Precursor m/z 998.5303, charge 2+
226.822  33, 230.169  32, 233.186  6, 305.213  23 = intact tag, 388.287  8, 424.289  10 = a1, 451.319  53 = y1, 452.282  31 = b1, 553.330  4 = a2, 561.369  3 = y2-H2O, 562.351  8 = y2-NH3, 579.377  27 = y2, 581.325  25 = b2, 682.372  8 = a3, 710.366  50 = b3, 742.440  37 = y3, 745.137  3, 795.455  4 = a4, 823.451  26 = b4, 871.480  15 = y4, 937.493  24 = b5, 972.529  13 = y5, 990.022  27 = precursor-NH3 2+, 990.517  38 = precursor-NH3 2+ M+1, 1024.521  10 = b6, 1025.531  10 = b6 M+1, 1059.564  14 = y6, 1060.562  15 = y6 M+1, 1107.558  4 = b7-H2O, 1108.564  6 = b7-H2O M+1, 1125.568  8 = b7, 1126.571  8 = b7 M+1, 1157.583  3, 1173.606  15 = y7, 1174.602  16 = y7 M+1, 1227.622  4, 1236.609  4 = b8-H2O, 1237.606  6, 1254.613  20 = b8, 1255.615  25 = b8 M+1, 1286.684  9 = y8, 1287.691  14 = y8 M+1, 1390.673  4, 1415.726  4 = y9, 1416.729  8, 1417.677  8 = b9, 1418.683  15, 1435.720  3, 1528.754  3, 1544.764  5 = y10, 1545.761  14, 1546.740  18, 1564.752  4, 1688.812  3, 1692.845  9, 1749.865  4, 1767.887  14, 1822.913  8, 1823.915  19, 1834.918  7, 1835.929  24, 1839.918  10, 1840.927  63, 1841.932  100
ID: (+304.21)-FEELNSTEYQK(+304.21) 0.99
Chemical formula: C77[13C]14H140N16[15N]4O29 | Error: +0.7 ppm | Explained intensity: 59% | Cleavages seen: 10 of 10 | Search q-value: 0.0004

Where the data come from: Proteolytic enzyme: trypsin. MS used: Orbitrap Fusion Lumos.